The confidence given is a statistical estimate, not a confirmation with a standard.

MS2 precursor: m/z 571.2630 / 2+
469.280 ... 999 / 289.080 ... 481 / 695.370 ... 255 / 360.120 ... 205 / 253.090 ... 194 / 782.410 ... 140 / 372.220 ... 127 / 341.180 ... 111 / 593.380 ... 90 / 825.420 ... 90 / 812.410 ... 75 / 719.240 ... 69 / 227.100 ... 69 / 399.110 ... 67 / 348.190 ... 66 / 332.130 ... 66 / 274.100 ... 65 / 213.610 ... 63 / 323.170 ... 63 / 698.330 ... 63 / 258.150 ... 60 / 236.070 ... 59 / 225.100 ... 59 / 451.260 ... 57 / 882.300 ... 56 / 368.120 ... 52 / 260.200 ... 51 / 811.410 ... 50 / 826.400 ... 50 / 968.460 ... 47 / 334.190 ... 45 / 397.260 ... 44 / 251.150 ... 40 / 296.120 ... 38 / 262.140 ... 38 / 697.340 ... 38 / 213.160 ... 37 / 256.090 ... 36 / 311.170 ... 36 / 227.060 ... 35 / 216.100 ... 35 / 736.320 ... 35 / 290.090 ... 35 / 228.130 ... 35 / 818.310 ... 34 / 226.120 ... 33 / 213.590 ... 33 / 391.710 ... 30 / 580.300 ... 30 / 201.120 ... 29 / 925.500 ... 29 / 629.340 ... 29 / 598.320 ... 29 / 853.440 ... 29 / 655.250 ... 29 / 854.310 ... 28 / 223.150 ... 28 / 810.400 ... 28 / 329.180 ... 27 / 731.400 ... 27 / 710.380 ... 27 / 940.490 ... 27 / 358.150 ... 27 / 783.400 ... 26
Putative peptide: (ac)-MDASPEPPQK (confident)
Modifications: acetylation on the N-terminus | Intensity explained: 55% | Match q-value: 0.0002 | Neutral mass: 1140.511 Da
Peak assignments: 226.120: int(PQ), 227.100: int(PE), 258.150: y2-NH3, 289.080: b2, 323.170: int(PPQ), 332.130: a3, 348.190: y6^2, 360.120: b3, 372.220: y3, 391.710: y7^2, 469.280: y4, 580.300: y5-H2O, 598.320: y5, 655.250: b6-H2O, 695.370: y6, 782.410: y7, 853.440: y8, 968.460: y9

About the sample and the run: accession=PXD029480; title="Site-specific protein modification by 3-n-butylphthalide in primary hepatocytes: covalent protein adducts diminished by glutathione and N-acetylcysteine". The biological source of the sample is Rattus norvegicus. The proteins were cleaved with trypsin. Measured on Q Exactive HF-X.